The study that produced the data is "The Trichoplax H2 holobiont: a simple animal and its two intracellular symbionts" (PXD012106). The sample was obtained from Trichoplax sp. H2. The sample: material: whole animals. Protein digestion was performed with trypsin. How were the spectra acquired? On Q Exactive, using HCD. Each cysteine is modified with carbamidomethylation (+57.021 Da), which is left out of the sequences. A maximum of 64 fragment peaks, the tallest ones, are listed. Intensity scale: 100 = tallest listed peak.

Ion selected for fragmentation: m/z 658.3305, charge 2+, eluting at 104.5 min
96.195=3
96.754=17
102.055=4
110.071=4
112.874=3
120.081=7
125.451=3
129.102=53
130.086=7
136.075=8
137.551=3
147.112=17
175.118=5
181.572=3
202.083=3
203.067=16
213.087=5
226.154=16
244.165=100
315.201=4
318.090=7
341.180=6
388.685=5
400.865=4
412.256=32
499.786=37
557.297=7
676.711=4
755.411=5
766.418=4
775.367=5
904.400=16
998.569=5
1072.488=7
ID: SDDPDKFVPAPK [0.99]
Mods: none; Calculated monoisotopic mass: 1314.6456 Da; Explained intensity: 80%; Bonds covered: 6 of 11; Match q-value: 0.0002; From protein: Aminotransferase class I/classII large domain-containing protein (TRIADDRAFT_53439, B3RP84); Position in protein: 217-228; Observed mass: 1314.646 Da; Residues the ladder does not order: S1-D2, P4-V8
Identified fragments:
147.112,y1
244.165,y2
315.201,y3
412.256,y4
998.569,y9
499.786,y9^2
557.297,y10^2
203.067,b2
318.090,b3
904.400,b8
1072.488,b10
129.102,y1-H2O
130.086,y1-NH3
226.154,y2-H2O
213.087,internal DP
341.180,internal PDK
120.081,immonium F